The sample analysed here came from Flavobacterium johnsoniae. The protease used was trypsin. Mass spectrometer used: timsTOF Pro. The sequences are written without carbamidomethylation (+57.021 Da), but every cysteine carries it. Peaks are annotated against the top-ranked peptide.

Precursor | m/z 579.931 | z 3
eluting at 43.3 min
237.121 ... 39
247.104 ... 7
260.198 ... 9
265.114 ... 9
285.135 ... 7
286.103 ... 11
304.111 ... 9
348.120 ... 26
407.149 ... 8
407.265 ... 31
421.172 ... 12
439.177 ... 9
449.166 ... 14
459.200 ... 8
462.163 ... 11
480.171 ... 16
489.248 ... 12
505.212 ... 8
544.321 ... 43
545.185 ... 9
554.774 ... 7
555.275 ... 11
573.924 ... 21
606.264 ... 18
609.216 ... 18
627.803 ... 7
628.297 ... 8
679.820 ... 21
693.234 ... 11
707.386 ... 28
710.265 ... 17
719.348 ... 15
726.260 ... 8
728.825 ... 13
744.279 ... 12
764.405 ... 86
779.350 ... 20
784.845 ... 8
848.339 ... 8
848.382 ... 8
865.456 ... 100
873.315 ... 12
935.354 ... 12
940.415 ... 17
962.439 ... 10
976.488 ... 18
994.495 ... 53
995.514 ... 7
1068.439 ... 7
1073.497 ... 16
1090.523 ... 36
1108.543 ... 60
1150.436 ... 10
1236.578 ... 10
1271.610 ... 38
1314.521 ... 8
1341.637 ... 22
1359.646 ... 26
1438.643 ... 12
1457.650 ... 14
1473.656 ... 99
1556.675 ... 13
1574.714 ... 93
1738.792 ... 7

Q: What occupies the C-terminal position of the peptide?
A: Lysine [K].

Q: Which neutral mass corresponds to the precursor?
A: 1736.771 Da, where the mass equals 3 times (m/z − 1.00728).

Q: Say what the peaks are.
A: 260.198 is y2 | 407.265 is y3 | 544.321 is y4 | 707.386 is y5 | 764.405 is y6 | 865.456 is y7 | 994.495 is y8 | 1108.543 is y9 | 554.774 is y9(2+) | 1271.610 is y10 | 679.820 is y11(2+) | 1473.656 is y12 | 1574.714 is y13 | 265.114 is b2 | 744.279 is b6 | 873.315 is b7 | 976.488 is y8-H2O | 489.248 is y8-NH3(2+) | 1090.523 is y9-H2O | 627.803 is y10-NH3(2+) | 728.825 is y12-NH3(2+) | 1556.675 is y13-H2O | 779.350 is y13-NH3(2+) | 247.104 is b2-H2O | 449.166 is b4-H2O | 726.260 is b6-H2O | 237.121 is a2 | 573.924 is precursor-H2O(3+) | 285.135 is internal HF | 286.103 is internal TDS-H2O | 304.111 is internal TDS | 459.200 is internal TGYH | 480.171 is internal DSYN

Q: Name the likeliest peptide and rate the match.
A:
* YTDSYNETGYHFIK (prob. 99%)

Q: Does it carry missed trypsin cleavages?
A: Missed cleavages: none.

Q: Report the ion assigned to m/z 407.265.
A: m/z 407.265 is assigned as y3, that is, the last 3 residues (FIK), charge 1+.

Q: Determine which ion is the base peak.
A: Peak m/z 865.456 -> y7: the last 7 residues (TGYHFIK), charge 1+.